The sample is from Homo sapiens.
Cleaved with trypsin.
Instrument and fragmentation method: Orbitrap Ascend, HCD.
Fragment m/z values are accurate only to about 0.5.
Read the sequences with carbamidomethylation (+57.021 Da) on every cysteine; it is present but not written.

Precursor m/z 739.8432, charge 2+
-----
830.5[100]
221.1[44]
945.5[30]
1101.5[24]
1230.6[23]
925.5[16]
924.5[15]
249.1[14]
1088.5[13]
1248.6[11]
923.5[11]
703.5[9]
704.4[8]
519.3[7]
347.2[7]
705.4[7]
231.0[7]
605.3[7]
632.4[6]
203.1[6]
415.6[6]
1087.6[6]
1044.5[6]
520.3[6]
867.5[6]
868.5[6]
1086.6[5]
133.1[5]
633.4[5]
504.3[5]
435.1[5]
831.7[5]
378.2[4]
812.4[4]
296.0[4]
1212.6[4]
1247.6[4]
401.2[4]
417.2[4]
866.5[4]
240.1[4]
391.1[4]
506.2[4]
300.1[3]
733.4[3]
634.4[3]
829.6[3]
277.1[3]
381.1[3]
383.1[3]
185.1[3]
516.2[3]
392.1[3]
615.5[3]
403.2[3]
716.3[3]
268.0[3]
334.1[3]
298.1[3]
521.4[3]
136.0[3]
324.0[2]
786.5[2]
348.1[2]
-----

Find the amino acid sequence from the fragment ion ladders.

Precursor m/z 739.8432 at 2+ works out to 1477.672 Da neutral mass.

y series, C-terminal residue first, counted from water plus a proton (19.018):
y? 185.1: +166.1 = unidentified residues
y? 403.2: +218.1 = a gap that fits A + F, or A + M(+15.99), or M + S (order open)
y? 504.3: +101.1 = T
y? 605.3: +101.0 = T
y? 733.4: +128.1 = K/Q
y? 830.5: +97.1 = P
y? 945.5: +115.0 = D
y? 1044.5: +99.0 = V
y? 1101.5: +57.0 = G
y? 1230.6: +129.1 = E
From the final y ion to the whole peptide (MH+): 248.1 = a gap that fits F + T, or M(+15.99) + T (order open)

Take a proton (1.007) as the start and read the b series from the N-terminus:
b2 249.1: +248.1 = a gap that fits F + T, or M(+15.99) + T (order open)
b3 378.2: +129.1 = E
b4 435.1: +56.9 = G

So far the sequence reads [248.1]EGVDP(K/Q)TT[218.1][166.1], with masses in place of the unread parts.

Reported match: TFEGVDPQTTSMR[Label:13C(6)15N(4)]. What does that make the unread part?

248.1: TF, 248.116 by calculation
218.1: SM, 218.073 by calculation
166.1: R[Label:13C(6)15N(4)], 166.109 by calculation
The peptide's calculated mass is 1477.675 Da.

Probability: 99%
What each peak is: 185.1 y_1, 221.1 a_2, 231.0 b_2-H2O, 249.1 b_2, 298.1 y_2-H2O, 378.2 b_3, 403.2 y_3, 417.2 b_4-H2O, 435.1 b_4, 504.3 y_4, 506.2 a_5, 516.2 b_5-H2O, 605.3 y_5, 716.3 y_6-NH3, 733.4 y_6, 812.4 y_7-H2O, 830.5 y_7, 831.7 y_7 isotope, 945.5 y_8, 1044.5 y_9, 1101.5 y_10, 1212.6 y_11-H2O, 1230.6 y_11